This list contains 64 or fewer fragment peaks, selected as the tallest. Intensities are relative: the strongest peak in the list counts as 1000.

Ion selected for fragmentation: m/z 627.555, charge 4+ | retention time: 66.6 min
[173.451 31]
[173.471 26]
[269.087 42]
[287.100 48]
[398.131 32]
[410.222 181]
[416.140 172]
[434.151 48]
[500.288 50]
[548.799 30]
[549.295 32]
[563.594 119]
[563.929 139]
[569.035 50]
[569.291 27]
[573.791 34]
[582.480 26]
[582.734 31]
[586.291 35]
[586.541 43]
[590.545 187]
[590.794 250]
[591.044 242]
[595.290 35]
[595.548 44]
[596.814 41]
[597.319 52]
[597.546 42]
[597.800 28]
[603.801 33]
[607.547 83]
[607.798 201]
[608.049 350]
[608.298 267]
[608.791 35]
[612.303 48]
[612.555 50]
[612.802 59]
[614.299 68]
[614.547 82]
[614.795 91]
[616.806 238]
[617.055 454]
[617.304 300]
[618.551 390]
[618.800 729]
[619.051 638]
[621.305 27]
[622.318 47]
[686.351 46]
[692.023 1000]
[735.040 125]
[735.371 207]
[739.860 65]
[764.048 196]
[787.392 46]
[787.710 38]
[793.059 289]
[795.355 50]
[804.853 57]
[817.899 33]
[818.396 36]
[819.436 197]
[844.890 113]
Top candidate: (carb)-SSSEPSRVGVNGDHHVPGNQYLK [35%]
Ions assigned:
287.100 b3-H2O
410.222 y7++
416.140 b4-H2O
434.151 b4
563.594 b16+++
563.929 b16+++ M+1
596.814 y10++
597.319 y10++ M+1
692.023 y19+++
735.040 y20+++
735.371 y20+++ M+1
739.860 y13++
764.048 y21+++
787.710 b22+++
793.059 y22+++
795.355 b15++
817.899 y15++
818.396 y15++ M+1
819.436 y7
844.890 b16++

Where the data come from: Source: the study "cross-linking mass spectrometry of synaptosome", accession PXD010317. Origin (species): Mus musculus. Experimental condition: run type: fraction series; strain: C57BL/6; material: hippocampus; extract: synaptosome fraction; treatment: DSSO cross-linking; fraction: SCX fraction 18. Protein cleavage by trypsin. These are CID spectra acquired on LTQ Orbitrap Elite.